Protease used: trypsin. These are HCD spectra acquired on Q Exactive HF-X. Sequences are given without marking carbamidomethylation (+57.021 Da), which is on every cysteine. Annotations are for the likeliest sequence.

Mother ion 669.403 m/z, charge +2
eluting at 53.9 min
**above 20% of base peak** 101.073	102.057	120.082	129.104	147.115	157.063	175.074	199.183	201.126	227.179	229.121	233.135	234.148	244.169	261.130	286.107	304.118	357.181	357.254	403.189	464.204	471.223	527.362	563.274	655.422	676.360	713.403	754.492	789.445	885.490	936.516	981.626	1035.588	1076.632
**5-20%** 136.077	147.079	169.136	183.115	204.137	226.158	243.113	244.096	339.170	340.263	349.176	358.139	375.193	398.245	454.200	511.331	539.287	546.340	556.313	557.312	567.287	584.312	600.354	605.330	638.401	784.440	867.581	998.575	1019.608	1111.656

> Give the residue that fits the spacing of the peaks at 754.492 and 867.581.
Taking the difference yields 113.089, in agreement with leucine or isoleucine (L/I), residue mass 113.084.

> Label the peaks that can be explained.
147.115 y1
244.169 y2
357.254 y3
527.362 y5
655.422 y6
754.492 y7
867.581 y8
981.626 y9
229.121 b2
357.181 b3
471.223 b4
584.312 b5
129.104 y1-H2O
226.158 y2-H2O
638.401 y6-NH3
339.170 b3-H2O
454.200 b4-NH3
567.287 b5-NH3
1076.632 b10-H2O
201.126 a2
556.313 a5
358.139 int DQN
398.245 int IVQG
101.073 imm(Q)

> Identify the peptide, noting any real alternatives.
LDQNIVQGILPK
P(correct): 99%
Another precursor seems to contribute: SSEVFLLVDDSK (2+, m/z 669.85): b2 175.074, y2 234.148, b3 304.118, y3 349.176, b4 403.189, y4 464.204, y5 563.274, y6 676.360, y7 789.445, y8 936.516, y9 1035.588